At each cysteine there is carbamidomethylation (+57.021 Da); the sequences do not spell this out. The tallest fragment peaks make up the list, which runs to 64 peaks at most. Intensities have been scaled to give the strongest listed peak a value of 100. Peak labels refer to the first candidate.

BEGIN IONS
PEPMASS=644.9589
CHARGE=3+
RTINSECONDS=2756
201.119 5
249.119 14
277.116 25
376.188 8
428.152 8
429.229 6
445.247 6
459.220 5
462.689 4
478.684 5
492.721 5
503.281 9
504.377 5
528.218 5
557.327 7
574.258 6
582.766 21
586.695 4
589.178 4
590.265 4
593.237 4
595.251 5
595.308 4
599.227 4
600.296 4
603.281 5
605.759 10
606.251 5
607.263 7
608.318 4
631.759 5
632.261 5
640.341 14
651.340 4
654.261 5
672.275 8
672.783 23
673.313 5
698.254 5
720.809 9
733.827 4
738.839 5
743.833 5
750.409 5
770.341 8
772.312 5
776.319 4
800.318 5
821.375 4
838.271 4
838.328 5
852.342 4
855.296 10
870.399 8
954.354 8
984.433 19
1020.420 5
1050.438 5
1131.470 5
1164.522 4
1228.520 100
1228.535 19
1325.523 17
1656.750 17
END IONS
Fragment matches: 503.281 y4, 640.341 y5 +H, 870.399 y7 +DD, 984.433 y8 +N, 492.721 y8^2, 1131.470 y9 +M[Oxidation], 1228.520 y10 +P, 672.275 y11^2 +D, 1656.750 y14 +VTL, 277.116 b2 +FE, 376.188 b3 +V, 1164.522 y10-CH4SO, 605.759 y10-H2O^2, 606.251 y10-NH3^2, 1325.523 y11-H2O, 770.341 y13-H2O^2, 459.220 b4-H2O, 249.119 a2
Ranking:
1. FEVTLDPM[Oxidation]NDDHEVQK (prob. 99%)
Mods: oxidation on M8
Elemental formula: C82H125N21O31S
Explained intensity: 50%
Protein match: L-cystatin-like (LOC113109580, A0A6P6Q651)
Measured neutral mass: 1931.855 Da
Order not fixed by the main ion series: F1-E2, T4-L5, E13-K16

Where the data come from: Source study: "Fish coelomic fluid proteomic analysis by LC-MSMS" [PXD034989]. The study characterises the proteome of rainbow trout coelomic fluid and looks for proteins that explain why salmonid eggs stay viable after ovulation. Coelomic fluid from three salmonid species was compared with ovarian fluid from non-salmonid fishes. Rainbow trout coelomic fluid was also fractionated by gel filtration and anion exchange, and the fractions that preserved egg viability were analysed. Protease used: trypsin. Instrument of acquisition: timsTOF Pro.